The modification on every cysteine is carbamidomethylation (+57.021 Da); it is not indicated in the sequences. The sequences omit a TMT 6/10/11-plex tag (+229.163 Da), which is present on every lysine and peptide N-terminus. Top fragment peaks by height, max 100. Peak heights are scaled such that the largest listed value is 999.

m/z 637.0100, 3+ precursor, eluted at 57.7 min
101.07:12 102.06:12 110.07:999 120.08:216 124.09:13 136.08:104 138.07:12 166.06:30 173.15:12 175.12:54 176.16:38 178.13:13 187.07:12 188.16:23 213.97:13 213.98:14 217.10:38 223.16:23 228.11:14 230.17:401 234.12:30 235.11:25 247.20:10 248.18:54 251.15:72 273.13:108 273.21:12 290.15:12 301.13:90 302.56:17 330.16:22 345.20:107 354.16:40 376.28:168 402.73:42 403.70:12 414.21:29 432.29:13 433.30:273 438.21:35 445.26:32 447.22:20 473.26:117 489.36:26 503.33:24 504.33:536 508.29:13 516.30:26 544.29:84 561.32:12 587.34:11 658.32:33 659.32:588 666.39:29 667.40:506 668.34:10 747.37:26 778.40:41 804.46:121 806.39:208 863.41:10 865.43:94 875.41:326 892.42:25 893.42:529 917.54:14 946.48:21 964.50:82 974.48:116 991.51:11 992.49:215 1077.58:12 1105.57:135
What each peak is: 376.28 is y1, 433.30 is y2, 504.33 is y3, 667.40 is y4, 804.46 is y5, 402.73 is y5^2+, 917.54 is y6, 345.20 is b1, 473.26 is b2, 544.29 is b3, 659.32 is b4, 806.39 is b5, 893.42 is b6, 992.49 is b7, 1105.57 is b8, 875.41 is b6-H2O, 974.48 is b7-H2O, 445.26 is a2, 516.30 is a3, 778.40 is a5, 865.43 is a6, 964.50 is a7, 1077.58 is a8, 187.07 is AD internal, 217.10 is FS-H2O internal, 223.16 is LH-CO internal, 235.11 is FS internal, 251.15 is LH internal, 273.13 is HY-CO internal, 301.13 is HY internal, 414.21 is LHY internal, 101.07 is Imm-Q, 110.07 is Imm-H, 120.08 is Imm-F, 136.08 is Imm-Y, 230.17 is tag ion
Candidates, best first: {"DQADFSVLHYAGK": "fairly confident, 90%"}
Mass error: -3.4 ppm
Explained intensity: 89%
Bonds covered: 12 of 12
Stretches of unproven order: none

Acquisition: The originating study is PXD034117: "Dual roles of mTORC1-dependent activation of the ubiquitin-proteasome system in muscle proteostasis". Material from Mus musculus was analysed. Experimental condition: material: skeletal muscle. Enzymatic digestion was performed using trypsin. Spectra were acquired on Q Exactive HF.